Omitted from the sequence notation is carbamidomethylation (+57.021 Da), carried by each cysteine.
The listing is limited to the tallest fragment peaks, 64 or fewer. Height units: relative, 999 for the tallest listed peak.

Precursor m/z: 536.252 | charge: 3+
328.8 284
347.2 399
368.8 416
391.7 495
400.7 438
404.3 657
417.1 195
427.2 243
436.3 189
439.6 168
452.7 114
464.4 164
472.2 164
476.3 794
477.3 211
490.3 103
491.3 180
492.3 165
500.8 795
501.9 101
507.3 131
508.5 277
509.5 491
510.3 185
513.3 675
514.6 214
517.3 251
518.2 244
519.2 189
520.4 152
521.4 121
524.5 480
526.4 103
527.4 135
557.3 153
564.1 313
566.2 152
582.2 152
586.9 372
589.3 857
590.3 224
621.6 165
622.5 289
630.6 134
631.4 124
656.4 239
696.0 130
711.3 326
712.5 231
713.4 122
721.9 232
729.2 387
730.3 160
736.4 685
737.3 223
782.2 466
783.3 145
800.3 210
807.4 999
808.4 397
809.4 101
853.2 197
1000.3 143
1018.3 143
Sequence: ESFAM[+15.9949]FAAM[+15.9949]LESLK
Assignment confidence: medium
Competing matches: ESFSMFAAM[+15.9949]LESLK [very low]
The evidence is split between these peptides.
Precursor neutral mass: 1605.734 Da
Interpreted peaks (first sequence):
807.4	y7
589.3	y5
500.8	b9-H2O^2
476.3	y4
736.4	y6
513.3	y9^2
404.3	y7^2
391.7	b7-H2O^2
509.5	b9^2
400.7	b7^2
368.8	y6^2
347.2	y3
808.4	y7+i
729.2	b6
586.9	y10^2
711.3	b6-H2O
622.5	y11^2
590.3	y5+i
737.3	y6+i
477.3	y4+i
800.3	b7
417.1	b4-H2O
436.3	b8^2
730.3	b6+i
557.3	b10-H2O^2
582.2	b5
566.2	b10^2
1018.3	b9
696.0	y12^2

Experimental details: Protease used: trypsin. Instrument for these spectra: LTQ Orbitrap Velos. Fragment tolerance: 0.5 m/z.